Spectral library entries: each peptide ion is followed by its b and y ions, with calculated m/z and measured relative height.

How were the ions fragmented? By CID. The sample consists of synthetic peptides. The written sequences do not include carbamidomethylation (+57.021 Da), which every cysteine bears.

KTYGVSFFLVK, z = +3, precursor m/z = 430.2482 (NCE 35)
370.721|100.0 "y6++"
549.303|54.0 "b5"
450.235|41.0 "b4"
740.434|33.0 "y6"
420.255|31.0 "y7++"
506.334|31.0 "y4"
318.671|27.0 "b6++"
327.205|22.0 "y5++"
653.402|22.0 "y5"
571.816|19.0 "b10++"
522.282|15.0 "b9++"
359.265|14.0 "y3"
275.155|10.0 "b5++"
392.205|10.0 "b7++"
465.740|9.0 "b8++"
636.335|9.0 "b6"
147.113|8.0 "y1"
246.181|8.0 "y2"
253.670|6.0 "y4++"
393.213|6.0 "b3"
783.404|4.0 "b7"
530.297|3.0 "y9++"
580.821|3.0 "y10++"
230.150|2.0 "b2"
448.766|2.0 "y8++"
1043.556|1.0 "b9"

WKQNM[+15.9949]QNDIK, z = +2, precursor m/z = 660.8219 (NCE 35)
1061.447|100.0 "b8"
1006.462|62.1 "y8"
260.197|51.7 "y2"
878.404|32.8 "y7"
1174.531|24.1 "b9"
567.782|22.4 "y9++"
315.182|17.2 "b2"
443.240|17.2 "b3"
531.227|13.8 "b8++"
617.325|8.6 "y5"
764.361|8.6 "y6"
489.267|6.9 "y4"
557.283|5.2 "b4"
587.769|5.2 "b9++"
946.420|5.2 "b7"
375.224|3.4 "y3"
704.318|3.4 "b5"
832.377|3.4 "b6"
503.735|1.7 "y8++"

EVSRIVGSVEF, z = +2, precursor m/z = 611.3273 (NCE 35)
528.788|100.0 "b10++"
684.404|76.0 "b6"
927.526|75.0 "b9"
538.251|49.0 "y5"
828.457|38.0 "b8"
637.319|26.0 "y6"
295.129|25.0 "y2"
585.336|23.0 "b5"
1056.568|22.0 "b10"
394.197|21.0 "y3"
472.251|19.0 "b4"
229.118|18.0 "b2"
741.425|16.0 "b7"
464.267|15.0 "b9++"
481.229|11.0 "y4"
993.536|8.0 "y9"
546.806|6.0 "y10++"
316.150|4.0 "b3"
497.272|4.0 "y9++"
414.732|3.0 "b8++"
750.403|2.0 "y7"
371.216|1.0 "b7++"
906.504|1.0 "y8"

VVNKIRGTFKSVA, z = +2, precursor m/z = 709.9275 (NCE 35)
665.404|100.0 "b12++"
572.353|26.0 "b10++"
615.870|20.0 "b11++"
610.859|16.0 "y11++"
1015.605|10.0 "b9"
978.573|7.0 "y9"
554.366|6.0 "b5"
652.366|5.0 "y6"
660.393|5.0 "y12++"
551.319|4.0 "y5"
865.489|4.0 "y8"
1143.700|4.0 "b10"
508.306|3.0 "b9++"
868.536|3.0 "b8"
313.187|2.0 "b3"
404.250|2.0 "y4"
441.282|2.0 "b4"
1106.668|2.0 "y10"
1220.711|2.0 "y11"
276.155|1.0 "y3"
767.489|1.0 "b7"

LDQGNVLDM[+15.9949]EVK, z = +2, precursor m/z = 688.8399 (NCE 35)
750.370|100.0 "y6"
574.784|70.0 "y10++"
637.286|63.0 "y5"
1020.503|50.0 "y9"
849.439|31.0 "y7"
627.310|30.0 "b6"
522.259|25.0 "y4"
1230.567|21.0 "b11"
963.482|16.0 "y8"
632.298|15.0 "y11++"
855.421|14.0 "b8"
740.394|12.0 "b7"
528.241|10.0 "b5"
1131.499|10.0 "b10"
357.177|9.0 "b3"
246.181|6.0 "y2"
1002.456|6.0 "b9"
1148.562|6.0 "y10"
375.224|5.0 "y3"
510.755|5.0 "y9++"
229.118|3.0 "b2"
414.198|3.0 "b4"
425.223|2.0 "y7++"
482.244|2.0 "y8++"
1263.589|1.0 "y11"

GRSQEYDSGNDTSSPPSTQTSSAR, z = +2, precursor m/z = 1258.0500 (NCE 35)
836.353|100.0 "b7"
1209.477|87.0 "b11"
1306.623|85.0 "y13"
1679.747|64.0 "y17"
837.406|47.0 "y8"
1031.512|34.0 "y10"
1484.588|10.0 "b14"
558.263|8.0 "b5"
1118.544|8.0 "y11"
1205.576|6.0 "y12"
934.459|4.0 "y9"
1094.450|4.0 "b10"
750.374|3.0 "y7"
1421.650|3.0 "y14"
1592.715|3.0 "y16"
1794.774|3.0 "y18"
1957.837|3.0 "y19"
521.268|2.0 "y5"
649.326|2.0 "y6"
721.326|2.0 "b6"
923.385|2.0 "b8"
980.407|2.0 "b9"
1229.539|2.0 "y23++"
1310.524|2.0 "b12"
1397.556|2.0 "b13"
1535.693|1.0 "y15"

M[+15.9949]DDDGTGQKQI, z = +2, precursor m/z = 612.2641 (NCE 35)
546.717|100.0 "b10++"
573.336|71.4 "y5"
964.368|43.9 "b9"
550.145|40.6 "b5"
731.405|25.3 "y7"
836.273|24.2 "b8"
388.255|19.8 "y3"
538.746|18.7 "y10++"
493.124|17.6 "b4"
846.432|17.6 "y8"
516.314|14.3 "y4"
482.687|11.0 "b9++"
651.193|11.0 "b6"
708.214|11.0 "b7"
961.458|9.9 "y9"
674.383|8.8 "y6"
378.097|7.7 "b3"
260.160|6.6 "y2"
1076.485|5.5 "y10"
1092.426|5.5 "b10"
263.070|4.4 "b2"
481.233|4.4 "y9++"
423.719|3.3 "y8++"
366.206|2.2 "y7++"

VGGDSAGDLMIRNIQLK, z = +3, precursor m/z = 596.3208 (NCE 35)
844.443|100.0 "y16++"
815.933|72.0 "y15++"
729.909|32.0 "y13++"
650.874|18.0 "y11++"
686.392|13.0 "y12++"
564.850|8.0 "y9++"
787.422|5.0 "y14++"
329.146|4.0 "b4"
487.215|2.0 "b6"
388.255|1.0 "y3"
416.178|1.0 "b5"
586.790|1.0 "b12++"
659.263|1.0 "b8"

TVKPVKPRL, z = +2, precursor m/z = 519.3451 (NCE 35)
709.472|100.0 "y6"
419.287|61.0 "y7++"
453.798|12.0 "b8++"
355.240|8.0 "y6++"
837.567|7.0 "y7"
385.256|3.0 "y3"
513.351|3.0 "y4"
612.419|3.0 "y5"
201.123|2.0 "b2"
329.218|2.0 "b3"
468.821|1.0 "y8++"